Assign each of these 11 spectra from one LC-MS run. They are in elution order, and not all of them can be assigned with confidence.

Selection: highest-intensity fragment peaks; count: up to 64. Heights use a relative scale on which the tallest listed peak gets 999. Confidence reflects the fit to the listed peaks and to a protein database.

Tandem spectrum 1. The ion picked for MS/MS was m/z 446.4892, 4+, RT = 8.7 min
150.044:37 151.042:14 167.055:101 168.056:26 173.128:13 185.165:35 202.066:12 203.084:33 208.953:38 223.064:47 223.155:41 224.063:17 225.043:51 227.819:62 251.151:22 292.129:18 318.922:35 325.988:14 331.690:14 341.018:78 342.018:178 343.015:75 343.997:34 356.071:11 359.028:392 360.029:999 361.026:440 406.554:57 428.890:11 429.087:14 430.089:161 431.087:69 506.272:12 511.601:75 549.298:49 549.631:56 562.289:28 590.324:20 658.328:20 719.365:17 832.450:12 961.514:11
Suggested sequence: HITVDGQRVDRPSFR [0.90]
PTMs: none | Theoretical neutral mass: 1781.9285 Da | Error: -0.5 ppm
Interpreted peaks: 223.155 -> a2, 251.151 -> b2, 331.690 -> y5^2, 406.554 -> y10^3, 506.272 -> y4, 511.601 -> y13^3, 549.298 -> y14^3, 549.631 -> y14^3 M+1, 658.328 -> y11-NH3^2

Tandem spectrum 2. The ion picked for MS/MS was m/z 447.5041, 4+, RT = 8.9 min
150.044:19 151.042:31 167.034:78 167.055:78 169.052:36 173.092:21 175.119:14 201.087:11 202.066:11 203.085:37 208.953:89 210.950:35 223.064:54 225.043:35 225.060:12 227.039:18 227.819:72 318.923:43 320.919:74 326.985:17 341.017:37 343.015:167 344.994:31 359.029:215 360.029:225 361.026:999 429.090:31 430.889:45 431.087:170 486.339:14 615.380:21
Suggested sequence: SQGVGIHDKHIEVIVR [0.60]
Interpreted peaks: 175.119 -> y1, 486.339 -> y4, 615.380 -> y5

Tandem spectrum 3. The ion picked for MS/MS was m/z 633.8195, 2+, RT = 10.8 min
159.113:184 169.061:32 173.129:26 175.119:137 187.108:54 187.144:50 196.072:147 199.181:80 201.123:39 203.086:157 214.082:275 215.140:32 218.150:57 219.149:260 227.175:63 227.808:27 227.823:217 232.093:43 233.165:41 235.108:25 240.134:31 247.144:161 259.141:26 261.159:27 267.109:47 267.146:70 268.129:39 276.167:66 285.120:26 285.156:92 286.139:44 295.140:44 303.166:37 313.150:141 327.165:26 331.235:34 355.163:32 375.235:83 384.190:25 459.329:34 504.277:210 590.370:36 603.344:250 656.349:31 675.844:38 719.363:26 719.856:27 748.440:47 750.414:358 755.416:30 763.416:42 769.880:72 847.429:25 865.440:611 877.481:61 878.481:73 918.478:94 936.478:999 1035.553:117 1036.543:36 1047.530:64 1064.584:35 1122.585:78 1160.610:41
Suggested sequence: GSSVADFVEVTR [0.99]
PTMs: none | Theoretical neutral mass: 1265.6252 Da | Error: -0.6 ppm
Interpreted peaks: 159.113 -> int. SV-CO, 173.129 -> int. VT-CO, 175.119 -> y1, 187.108 -> int. SV, 201.123 -> int. VT, 214.082 -> b3-H2O, 219.149 -> int. FV-CO, 232.093 -> b3, 247.144 -> int. FV, 259.141 -> y2-NH3, 276.167 -> y2, 286.139 -> int. VAD, 313.150 -> b4-H2O, 375.235 -> y3, 384.190 -> b5-H2O, 504.277 -> y4, 603.344 -> y5, 750.414 -> y6, 847.429 -> y7-H2O, 865.440 -> y7, 936.478 -> y8, 1035.553 -> y9, 1122.585 -> y10

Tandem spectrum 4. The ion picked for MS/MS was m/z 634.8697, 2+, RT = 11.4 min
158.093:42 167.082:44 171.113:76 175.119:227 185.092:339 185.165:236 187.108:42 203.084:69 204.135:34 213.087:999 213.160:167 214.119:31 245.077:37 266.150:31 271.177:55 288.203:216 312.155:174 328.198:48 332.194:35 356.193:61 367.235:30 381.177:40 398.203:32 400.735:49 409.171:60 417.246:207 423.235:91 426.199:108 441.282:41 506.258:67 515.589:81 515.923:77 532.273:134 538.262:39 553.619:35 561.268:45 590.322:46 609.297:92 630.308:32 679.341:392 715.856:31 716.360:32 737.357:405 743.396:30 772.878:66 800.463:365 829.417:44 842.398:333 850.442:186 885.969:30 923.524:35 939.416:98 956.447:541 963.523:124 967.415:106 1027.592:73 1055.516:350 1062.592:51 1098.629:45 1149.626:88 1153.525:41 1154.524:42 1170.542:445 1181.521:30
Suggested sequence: GIAGGLPLSAVTGR [0.90]
PTMs: none | Theoretical neutral mass: 1267.7248 Da | Error: +0.0 ppm
Interpreted peaks: 158.093 -> y1-NH3, 171.113 -> b2, 175.119 -> y1, 328.198 -> a5, 356.193 -> b5, 400.735 -> y8^2, 590.322 -> y6, 800.463 -> y8, 1027.592 -> y11, 1098.629 -> y12
Apparently also in the isolation window: PDVNYFDELR (2+), giving 213.087 -> b2, 288.203 -> y2, 312.155 -> b3, 417.246 -> y3, 426.199 -> b4, 532.273 -> y4, 679.341 -> y5, 956.447 -> y7, 1055.516 -> y8, 1170.542 -> y9

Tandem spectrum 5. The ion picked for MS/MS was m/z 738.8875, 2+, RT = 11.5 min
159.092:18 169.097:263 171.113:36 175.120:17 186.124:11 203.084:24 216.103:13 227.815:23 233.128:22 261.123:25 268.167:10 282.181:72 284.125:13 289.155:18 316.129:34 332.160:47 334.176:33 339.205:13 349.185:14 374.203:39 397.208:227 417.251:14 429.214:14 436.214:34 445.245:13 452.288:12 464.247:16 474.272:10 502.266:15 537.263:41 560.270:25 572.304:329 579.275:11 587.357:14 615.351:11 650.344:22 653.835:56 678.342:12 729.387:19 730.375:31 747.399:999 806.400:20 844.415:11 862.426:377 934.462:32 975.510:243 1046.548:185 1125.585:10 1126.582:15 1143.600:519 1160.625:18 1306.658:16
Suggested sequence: GLYPAIDPLTSSSR [0.99]
PTMs: none | Theoretical neutral mass: 1475.7620 Da | Error: -1.1 ppm
Interpreted peaks: 169.097 -> int. PA, 171.113 -> b2, 175.120 -> y1, 233.128 -> int. YP-CO, 261.123 -> int. YP, 282.181 -> int. PAI, 332.160 -> y3-NH3, 334.176 -> b3, 349.185 -> y3, 374.203 -> y7^2, 397.208 -> int. PAID, 436.214 -> y4, 445.245 -> int. LYPA, 474.272 -> a5, 502.266 -> b5, 537.263 -> y5, 572.304 -> y11^2, 587.357 -> a6, 615.351 -> b6, 650.344 -> y6, 653.835 -> y12^2, 729.387 -> y7-H2O, 730.375 -> b7, 747.399 -> y7, 844.415 -> y8-H2O, 862.426 -> y8, 975.510 -> y9, 1046.548 -> y10, 1125.585 -> y11-H2O, 1126.582 -> y11-NH3, 1143.600 -> y11, 1306.658 -> y12

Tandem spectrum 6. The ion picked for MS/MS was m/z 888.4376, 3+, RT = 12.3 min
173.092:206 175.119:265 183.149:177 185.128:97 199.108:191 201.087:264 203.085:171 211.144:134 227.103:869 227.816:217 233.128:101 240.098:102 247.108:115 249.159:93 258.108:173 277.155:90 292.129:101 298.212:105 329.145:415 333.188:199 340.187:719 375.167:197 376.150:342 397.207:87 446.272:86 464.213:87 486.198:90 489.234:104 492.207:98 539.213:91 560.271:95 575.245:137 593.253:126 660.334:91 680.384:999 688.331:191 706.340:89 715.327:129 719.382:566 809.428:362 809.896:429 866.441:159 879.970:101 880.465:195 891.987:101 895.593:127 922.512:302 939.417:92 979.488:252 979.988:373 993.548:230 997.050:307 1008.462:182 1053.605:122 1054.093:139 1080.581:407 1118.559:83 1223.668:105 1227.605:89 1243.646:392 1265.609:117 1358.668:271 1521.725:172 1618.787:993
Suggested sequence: AEQYTLPELPYDYSALEPHISAR [0.99]
PTMs: none | Theoretical neutral mass: 2662.2915 Da | Error: -0.2 ppm
Interpreted peaks: 173.092 -> a2, 175.119 -> y1, 183.149 -> int. LP-CO, 185.128 -> int. AL, 199.108 -> int. PE-CO, 201.087 -> b2, 211.144 -> int. LP, 227.103 -> int. PE, 240.098 -> int. EQ-H2O, 258.108 -> int. EQ, 292.129 -> int. QY, 329.145 -> b3, 333.188 -> y3, 340.187 -> int. LPE, 376.150 -> int. PYD, 446.272 -> y4, 464.213 -> a4, 489.234 -> int. LPYD, 492.207 -> b4, 539.213 -> int. PYDY, 575.245 -> b5-H2O, 593.253 -> b5, 680.384 -> y6, 688.331 -> b6-H2O, 706.340 -> b6, 715.327 -> int. PELPYD, 809.428 -> y7, 809.896 -> y14^2, 866.441 -> y15^2, 922.512 -> y8, 979.488 -> y17^2, 979.988 -> y17^2 M+1, 993.548 -> y9, 1080.581 -> y10, 1243.646 -> y11, 1358.668 -> y12, 1521.725 -> y13, 1618.787 -> y14

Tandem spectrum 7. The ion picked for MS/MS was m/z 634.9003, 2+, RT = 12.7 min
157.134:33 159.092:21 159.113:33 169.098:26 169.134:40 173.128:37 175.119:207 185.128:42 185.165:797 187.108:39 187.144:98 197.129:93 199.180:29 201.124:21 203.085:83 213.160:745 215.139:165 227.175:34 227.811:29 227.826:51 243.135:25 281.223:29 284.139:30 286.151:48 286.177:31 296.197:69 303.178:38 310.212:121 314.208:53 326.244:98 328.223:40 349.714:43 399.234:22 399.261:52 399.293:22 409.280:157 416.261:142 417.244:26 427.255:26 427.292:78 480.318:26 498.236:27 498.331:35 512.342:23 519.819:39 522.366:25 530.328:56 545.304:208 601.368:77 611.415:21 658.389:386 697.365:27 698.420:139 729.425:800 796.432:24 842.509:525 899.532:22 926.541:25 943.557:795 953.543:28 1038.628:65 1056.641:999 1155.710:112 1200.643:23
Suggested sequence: IVLTLALELQR [0.99]
PTMs: none | Theoretical neutral mass: 1267.7864 Da | Error: -0.3 ppm
Interpreted peaks: 157.134 -> int. LA-CO, 175.119 -> y1, 185.128 -> int. LA, 185.165 -> a2, 187.144 -> int. LT-CO, 197.129 -> int. LT-H2O, 213.160 -> b2, 215.139 -> int. LT, 243.135 -> int. LE, 286.151 -> y2-NH3, 286.177 -> int. TLA, 296.197 -> int. VLT-H2O, 303.178 -> y2, 310.212 -> int. LTL-H2O, 314.208 -> int. VLT, 326.244 -> b3, 328.223 -> int. LTL, 399.234 -> y3-NH3, 399.261 -> int. LTLA, 399.293 -> a4, 409.280 -> b4-H2O, 416.261 -> y3, 427.255 -> int. LALE, 427.292 -> b4, 519.819 -> y9-H2O^2, 522.366 -> b5-H2O, 545.304 -> y4, 611.415 -> b6, 658.389 -> y5, 729.425 -> y6, 842.509 -> y7, 943.557 -> y8, 1038.628 -> y9-H2O, 1056.641 -> y9, 1155.710 -> y10

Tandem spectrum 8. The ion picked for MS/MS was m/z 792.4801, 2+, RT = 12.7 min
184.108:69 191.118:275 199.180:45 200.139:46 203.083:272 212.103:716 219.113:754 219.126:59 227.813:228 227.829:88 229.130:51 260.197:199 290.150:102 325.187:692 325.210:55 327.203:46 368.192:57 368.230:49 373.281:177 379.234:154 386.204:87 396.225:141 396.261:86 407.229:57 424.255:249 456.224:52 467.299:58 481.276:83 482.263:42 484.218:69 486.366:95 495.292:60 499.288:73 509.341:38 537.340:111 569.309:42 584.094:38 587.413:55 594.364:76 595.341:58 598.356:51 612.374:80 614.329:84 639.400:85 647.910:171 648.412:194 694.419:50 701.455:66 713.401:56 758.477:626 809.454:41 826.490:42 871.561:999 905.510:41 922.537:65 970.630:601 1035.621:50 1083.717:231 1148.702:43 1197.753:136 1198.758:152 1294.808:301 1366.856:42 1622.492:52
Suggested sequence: FAAPNLVLGNTIILK [0.99]
PTMs: none | Theoretical neutral mass: 1582.9447 Da | Error: +0.6 ppm
Interpreted peaks: 184.108 -> int. PN-CO, 191.118 -> a2, 212.103 -> int. PN, 219.113 -> b2, 260.197 -> y2, 290.150 -> b3, 325.187 -> int. PNL, 327.203 -> int. NLV, 373.281 -> y3, 386.204 -> int. LGNT, 396.225 -> int. APNL, 424.255 -> int. PNLV, 484.218 -> b5-NH3, 486.366 -> y4, 537.340 -> int. PNLVL, 587.413 -> y5, 594.364 -> int. PNLVLG, 614.329 -> b6, 639.400 -> y12-NH3^2, 647.910 -> y12^2, 648.412 -> y12^2 M+1, 701.455 -> y6, 713.401 -> b7, 758.477 -> y7, 809.454 -> b8-NH3, 826.490 -> b8, 871.561 -> y8, 970.630 -> y9, 1083.717 -> y10, 1197.753 -> y11, 1198.758 -> y11 M+1, 1294.808 -> y12

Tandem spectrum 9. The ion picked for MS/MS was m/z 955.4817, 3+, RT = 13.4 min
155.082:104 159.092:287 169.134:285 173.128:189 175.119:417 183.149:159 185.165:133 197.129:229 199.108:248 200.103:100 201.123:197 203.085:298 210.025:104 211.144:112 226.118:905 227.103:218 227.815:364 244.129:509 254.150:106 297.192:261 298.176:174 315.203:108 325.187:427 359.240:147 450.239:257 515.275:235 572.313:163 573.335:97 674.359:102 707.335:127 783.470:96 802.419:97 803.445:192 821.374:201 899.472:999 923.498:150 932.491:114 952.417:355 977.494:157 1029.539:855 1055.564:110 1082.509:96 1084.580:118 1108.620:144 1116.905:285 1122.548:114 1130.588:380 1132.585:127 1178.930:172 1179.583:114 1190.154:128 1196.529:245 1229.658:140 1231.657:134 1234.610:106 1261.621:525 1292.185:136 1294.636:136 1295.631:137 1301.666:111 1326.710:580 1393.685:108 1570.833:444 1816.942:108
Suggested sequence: AATVPEETIHNMPFPVTPEMVVDALR [0.90]
PTMs: none | Theoretical neutral mass: 2863.4248 Da | Error: -0.5 ppm
Interpreted peaks: 169.134 -> int. VP-CO, 173.128 -> int. TV-CO, 175.119 -> y1, 197.129 -> int. VP, 199.108 -> int. TP, 201.123 -> int. TV, 226.118 -> b3-H2O, 227.103 -> int. PE, 244.129 -> b3, 298.176 -> int. TVP, 325.187 -> b4-H2O, 359.240 -> y3, 515.275 -> y9^2, 573.335 -> y5, 707.335 -> int. PEETIH, 803.445 -> y7, 932.491 -> y8, 1029.539 -> y9, 1130.588 -> y10, 1229.658 -> y11, 1261.621 -> y22^2, 1326.710 -> y12, 1570.833 -> y14

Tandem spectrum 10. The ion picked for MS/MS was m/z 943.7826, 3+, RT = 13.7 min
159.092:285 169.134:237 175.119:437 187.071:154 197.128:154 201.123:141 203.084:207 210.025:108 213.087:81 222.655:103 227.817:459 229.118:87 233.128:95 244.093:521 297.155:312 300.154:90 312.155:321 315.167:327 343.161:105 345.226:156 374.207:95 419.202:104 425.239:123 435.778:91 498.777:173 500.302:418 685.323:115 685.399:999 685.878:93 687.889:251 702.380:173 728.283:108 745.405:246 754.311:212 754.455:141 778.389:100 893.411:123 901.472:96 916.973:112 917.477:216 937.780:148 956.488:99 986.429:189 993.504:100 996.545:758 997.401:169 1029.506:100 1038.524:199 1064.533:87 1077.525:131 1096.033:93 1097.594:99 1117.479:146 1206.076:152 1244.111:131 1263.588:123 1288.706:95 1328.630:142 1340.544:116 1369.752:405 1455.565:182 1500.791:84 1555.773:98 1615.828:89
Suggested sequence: FRDGYDQDEVDDFLDEVVVELRR [0.99]
PTMs: none | Theoretical neutral mass: 2828.3253 Da | Error: +0.2 ppm
Interpreted peaks: 175.119 -> y1, 222.655 -> y3^2, 419.202 -> b3, 435.778 -> y7^2, 500.302 -> y8^2, 687.889 -> y11^2, 728.283 -> b12^2, 745.405 -> y12^2, 754.311 -> b6, 754.455 -> y6-NH3, 916.973 -> y15^2, 917.477 -> y15^2 M+1, 937.780 -> precursor-H2O^3, 997.401 -> b8, 1029.506 -> y17-H2O^2, 1038.524 -> y17^2, 1096.033 -> y18^2, 1097.594 -> y9-NH3, 1206.076 -> y20^2, 1263.588 -> y21^2, 1340.544 -> b11, 1455.565 -> b12

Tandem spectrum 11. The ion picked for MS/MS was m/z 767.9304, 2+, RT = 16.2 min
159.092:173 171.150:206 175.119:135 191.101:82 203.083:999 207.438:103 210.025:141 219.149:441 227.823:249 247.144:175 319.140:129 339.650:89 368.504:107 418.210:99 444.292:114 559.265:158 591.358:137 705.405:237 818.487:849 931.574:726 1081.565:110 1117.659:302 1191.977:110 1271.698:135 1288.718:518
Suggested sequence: VFGNWILNFVLGR [0.99]
PTMs: none | Theoretical neutral mass: 1533.8456 Da | Error: +0.4 ppm
Interpreted peaks: 159.092 -> imm(W), 175.119 -> y1, 219.149 -> a2, 247.144 -> b2, 319.140 -> int. FGN, 418.210 -> b4, 444.292 -> y4, 591.358 -> y5, 705.405 -> y6, 818.487 -> y7, 931.574 -> y8, 1117.659 -> y9, 1271.698 -> y11-NH3, 1288.718 -> y11

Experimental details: Sample details: material: bacterial colonies isolated from retail chicken meat; medium: selective agar, microaerobic, 37 °C; extract: whole-cell lysate, in-gel trypsin digest. Proteins were digested with trypsin. The data come from Orbitrap Exploris 240.